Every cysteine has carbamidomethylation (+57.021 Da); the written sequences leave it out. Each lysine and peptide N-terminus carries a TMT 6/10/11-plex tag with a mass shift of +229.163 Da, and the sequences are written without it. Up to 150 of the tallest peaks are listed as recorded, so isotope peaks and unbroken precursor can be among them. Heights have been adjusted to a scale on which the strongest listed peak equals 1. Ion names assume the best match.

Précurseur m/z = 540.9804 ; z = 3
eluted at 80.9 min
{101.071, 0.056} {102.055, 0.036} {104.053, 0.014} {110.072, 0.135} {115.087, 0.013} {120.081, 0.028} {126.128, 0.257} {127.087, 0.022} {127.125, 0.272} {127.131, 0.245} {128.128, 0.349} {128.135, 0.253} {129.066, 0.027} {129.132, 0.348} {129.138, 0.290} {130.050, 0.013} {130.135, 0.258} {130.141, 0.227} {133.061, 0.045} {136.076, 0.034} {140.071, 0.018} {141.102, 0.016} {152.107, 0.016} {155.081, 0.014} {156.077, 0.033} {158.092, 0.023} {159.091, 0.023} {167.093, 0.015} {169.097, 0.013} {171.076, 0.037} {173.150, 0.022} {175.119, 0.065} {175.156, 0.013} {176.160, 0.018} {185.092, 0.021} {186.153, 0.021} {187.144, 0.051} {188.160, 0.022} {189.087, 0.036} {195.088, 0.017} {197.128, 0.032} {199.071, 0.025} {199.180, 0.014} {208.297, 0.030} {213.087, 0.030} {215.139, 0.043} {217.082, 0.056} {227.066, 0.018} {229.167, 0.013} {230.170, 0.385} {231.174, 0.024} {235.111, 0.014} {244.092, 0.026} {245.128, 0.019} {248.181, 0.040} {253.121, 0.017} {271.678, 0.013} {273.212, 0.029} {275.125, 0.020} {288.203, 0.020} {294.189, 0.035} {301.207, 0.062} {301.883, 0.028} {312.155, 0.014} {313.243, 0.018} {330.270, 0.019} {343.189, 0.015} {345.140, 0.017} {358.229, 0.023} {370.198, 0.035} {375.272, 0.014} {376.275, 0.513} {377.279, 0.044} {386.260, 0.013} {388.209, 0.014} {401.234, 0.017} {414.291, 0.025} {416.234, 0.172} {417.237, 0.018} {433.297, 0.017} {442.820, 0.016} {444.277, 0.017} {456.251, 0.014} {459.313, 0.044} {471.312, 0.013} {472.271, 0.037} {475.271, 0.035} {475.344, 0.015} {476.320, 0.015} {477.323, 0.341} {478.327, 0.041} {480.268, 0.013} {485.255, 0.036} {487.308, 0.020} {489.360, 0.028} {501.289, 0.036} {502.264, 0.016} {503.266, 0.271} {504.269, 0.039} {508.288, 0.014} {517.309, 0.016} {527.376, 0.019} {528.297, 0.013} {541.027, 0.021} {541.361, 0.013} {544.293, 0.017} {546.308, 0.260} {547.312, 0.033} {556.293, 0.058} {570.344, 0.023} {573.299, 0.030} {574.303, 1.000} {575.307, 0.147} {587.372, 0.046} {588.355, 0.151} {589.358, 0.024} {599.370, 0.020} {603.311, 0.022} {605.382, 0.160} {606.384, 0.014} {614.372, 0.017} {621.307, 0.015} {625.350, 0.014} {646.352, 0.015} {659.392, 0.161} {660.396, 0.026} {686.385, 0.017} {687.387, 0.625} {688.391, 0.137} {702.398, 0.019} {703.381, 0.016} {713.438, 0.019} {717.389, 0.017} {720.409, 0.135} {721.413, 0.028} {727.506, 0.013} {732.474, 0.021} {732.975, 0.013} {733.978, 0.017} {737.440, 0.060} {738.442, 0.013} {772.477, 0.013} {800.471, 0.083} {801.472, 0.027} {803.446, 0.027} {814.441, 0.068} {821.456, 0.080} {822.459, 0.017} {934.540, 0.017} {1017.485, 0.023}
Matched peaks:
m/z 101.07: imm. Q
m/z 126.13: tag reporter
m/z 127.13: tag reporter
m/z 127.13: tag reporter
m/z 128.13: tag reporter
m/z 128.14: tag reporter
m/z 129.13: tag reporter
m/z 129.14: tag reporter
m/z 130.14: tag reporter
m/z 130.14: tag reporter
m/z 187.14: LT-CO internal
m/z 189.09: TD-CO internal
m/z 197.13: LT-H2O internal
m/z 199.07: TD-H2O internal
m/z 215.14: LT internal
m/z 217.08: TD internal
m/z 230.17: cleaved tag
m/z 231.17: cleaved tag iso1
m/z 244.09: DQ internal
m/z 273.21: a1+
m/z 294.19: y3-H2O++
m/z 301.21: b1+
m/z 345.14: TDQ internal
m/z 376.28: y1+
m/z 377.28: y1+ iso1
m/z 416.23: b2+
m/z 417.24: b2+ iso1
m/z 459.31: y2-H2O+
m/z 475.27: a3+
m/z 477.32: y2+
m/z 478.33: y2+ iso1
m/z 485.26: b3-H2O+
m/z 503.27: b3+
m/z 504.27: b3+ iso1
m/z 546.31: a4+
m/z 547.31: a4+ iso1
m/z 556.29: b4-H2O+
m/z 574.30: b4+
m/z 575.31: b4+ iso1
m/z 587.37: y3-H2O+
m/z 588.36: y3-NH3+
m/z 589.36: y3-NH3+ iso1
m/z 605.38: y3+
m/z 606.38: y3+ iso1
m/z 659.39: a5+
m/z 660.40: a5+ iso1
m/z 687.39: b5+
m/z 688.39: b5+ iso1
m/z 702.40: y4-H2O+
m/z 703.38: y4-NH3+
m/z 720.41: y4+
m/z 721.41: y4+ iso1
m/z 772.48: a6+
m/z 800.47: b6+
m/z 801.47: b6+ iso1
m/z 803.45: y5-H2O+
m/z 821.46: y5+
m/z 822.46: y5+ iso1
m/z 934.54: y6+
Best candidate: ADSAILTDQTK (99%)
Theoretical neutral mass: 1619.9136 Da; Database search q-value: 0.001; Organism: Mus musculus; Observed mass: 1619.919 Da

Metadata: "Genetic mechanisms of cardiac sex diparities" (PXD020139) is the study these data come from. The sample analysed here came from Mus musculus. Experimental condition: material: heart; mixed conditions: sexes and strains or genotypes in one TMT set; fraction: 3. The peptides come from proteins digested with trypsin. The mass spectrometer used was Q Exactive HF, with HCD as the fragmentation method.